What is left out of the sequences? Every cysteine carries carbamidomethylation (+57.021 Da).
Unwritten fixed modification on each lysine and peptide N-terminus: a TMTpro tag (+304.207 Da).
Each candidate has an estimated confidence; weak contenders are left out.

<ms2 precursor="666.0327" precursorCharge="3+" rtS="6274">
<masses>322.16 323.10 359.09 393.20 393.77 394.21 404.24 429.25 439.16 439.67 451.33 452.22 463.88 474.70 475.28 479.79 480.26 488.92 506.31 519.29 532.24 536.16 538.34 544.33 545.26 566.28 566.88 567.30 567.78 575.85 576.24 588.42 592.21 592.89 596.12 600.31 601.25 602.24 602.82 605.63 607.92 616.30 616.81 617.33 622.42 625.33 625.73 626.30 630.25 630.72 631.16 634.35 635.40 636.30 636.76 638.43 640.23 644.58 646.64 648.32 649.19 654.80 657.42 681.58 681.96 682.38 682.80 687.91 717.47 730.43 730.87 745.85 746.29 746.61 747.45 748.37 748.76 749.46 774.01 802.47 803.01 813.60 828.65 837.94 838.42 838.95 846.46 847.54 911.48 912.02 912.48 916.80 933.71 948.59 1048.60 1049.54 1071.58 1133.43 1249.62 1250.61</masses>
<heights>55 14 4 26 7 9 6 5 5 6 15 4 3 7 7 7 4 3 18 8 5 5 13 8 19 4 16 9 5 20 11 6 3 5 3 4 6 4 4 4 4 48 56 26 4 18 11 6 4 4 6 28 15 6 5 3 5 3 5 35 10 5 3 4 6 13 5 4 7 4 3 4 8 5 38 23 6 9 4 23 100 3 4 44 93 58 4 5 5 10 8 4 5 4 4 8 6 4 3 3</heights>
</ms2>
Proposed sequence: VALECADSVLQLAFR
ID confidence: firm, 99%
Close rivals: none found
PTMs: only the fixed ones; Calculated mass: 1995.0784 Da; Matched intensity: 39%; Backbone bonds with an ion: 12 of 14; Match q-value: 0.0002; Neutral mass: 1995.076 Da
Interpreted peaks:
ion	m/z
y2	322.16
y3	393.20
b1	404.24
b2	475.28
y4	506.31
b8-H2O²⁺	566.88
b8²⁺	575.85
b3	588.42
y5-H2O or b9-H2O²⁺	616.30
b9²⁺	625.33
y5	634.35
y5 iso1	635.40
b4	717.47
y6-NH3	730.43
y6	747.45
y6 iso1	748.37
b12²⁺	802.47
b13²⁺	838.42
y7	846.46
b14²⁺	911.48
b6	948.59
y9	1048.60
b9	1249.62
b9 iso1	1250.61

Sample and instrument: In terms of species, the sample is from Streptomyces formicae. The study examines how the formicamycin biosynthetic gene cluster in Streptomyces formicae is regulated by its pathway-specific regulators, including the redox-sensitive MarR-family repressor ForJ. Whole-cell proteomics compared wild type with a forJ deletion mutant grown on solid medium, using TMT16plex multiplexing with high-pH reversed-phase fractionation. Experimental condition: material: whole-cell biomass; medium: SFM agar; time: 5 days growth. Proteolysis: trypsin. The mass spectrometer used was Orbitrap Eclipse, with CID as the fragmentation method. MS2 resolution: low (0.5 m/z tolerance).